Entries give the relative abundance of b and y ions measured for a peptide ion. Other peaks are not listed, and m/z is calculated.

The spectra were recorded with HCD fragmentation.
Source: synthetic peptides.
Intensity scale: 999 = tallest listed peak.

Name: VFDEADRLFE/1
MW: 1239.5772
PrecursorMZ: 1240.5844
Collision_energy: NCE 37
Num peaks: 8
247.14 229 b2
362.17 500 b3
562.25 128 b5
564.31 856 y4
750.38 604 y6
833.38 359 b7
879.42 999 y7
994.45 159 y8

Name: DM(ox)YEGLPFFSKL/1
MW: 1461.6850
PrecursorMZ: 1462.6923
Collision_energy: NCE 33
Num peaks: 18
260.20 66 y2
263.07 132 b2
347.23 96 y3
426.13 73 b3
494.30 147 y4
555.18 30 b4
612.20 100 b5
641.37 38 y5
725.28 81 b6
738.42 999 y6
822.33 9 b7
851.50 55 y7
908.52 98 y8
969.40 16 b8
1037.57 25 y9
1116.47 11 b9
1200.63 20 y10
1347.67 9 y11

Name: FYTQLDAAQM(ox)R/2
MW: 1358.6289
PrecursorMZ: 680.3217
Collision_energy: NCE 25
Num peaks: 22
175.12 70 y1
311.14 521 b2
322.15 78 y2
410.70 17 y7++
412.19 212 b3
450.21 199 y3
474.73 75 y8++
521.25 240 y4
525.26 527 y9++
540.25 118 b4
592.29 338 y5
606.79 108 y10++
653.33 168 b5
707.31 999 y6
768.36 68 b6
820.40 779 y7
839.39 41 b7
910.43 36 b8
948.46 398 y8
1049.50 785 y9
1185.52 12 b10
1212.57 22 y10

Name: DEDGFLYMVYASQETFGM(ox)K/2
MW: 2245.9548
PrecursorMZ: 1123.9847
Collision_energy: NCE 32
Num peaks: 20
147.11 212 y1
245.08 408 b2
294.15 163 y2
351.17 445 y3
360.10 247 b3
417.13 445 b4
498.24 409 y4
564.19 409 b5
599.29 580 y5
677.28 361 b6
728.33 227 y6
840.34 263 b7
856.39 183 y7
943.42 750 y8
944.44 135 y16++
1014.46 698 y9
1177.52 999 y10
1276.59 529 y11
1407.63 583 y12
1570.69 269 y13

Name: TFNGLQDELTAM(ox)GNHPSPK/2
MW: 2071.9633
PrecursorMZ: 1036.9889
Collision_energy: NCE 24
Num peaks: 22
244.17 189 y2
420.19 207 b4
428.25 815 y4
533.27 259 b5
661.33 188 b6
736.37 337 y7
770.86 308 y14++
776.36 874 b7
827.40 157 y15++
855.91 486 y16++
883.41 291 y8
905.40 131 b8
912.93 999 y17++
954.45 330 y9
986.47 127 y18++
1018.48 227 b9
1055.49 560 y10
1168.58 251 y11
1297.62 287 y12
1412.65 559 y13
1540.71 430 y14
1645.73 208 b15

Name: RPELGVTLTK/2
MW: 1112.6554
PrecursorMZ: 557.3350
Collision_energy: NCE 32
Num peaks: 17
147.11 681 y1
248.16 999 y2
254.16 92 b2
326.69 48 b6++
361.24 148 y3
377.22 171 b7++
462.29 80 y4
484.28 173 b9++
496.29 56 b4
553.31 177 b5
618.38 30 y6
652.38 423 b6
731.47 41 y7
753.43 808 b7
866.51 986 b8
957.56 81 y9
967.56 499 b9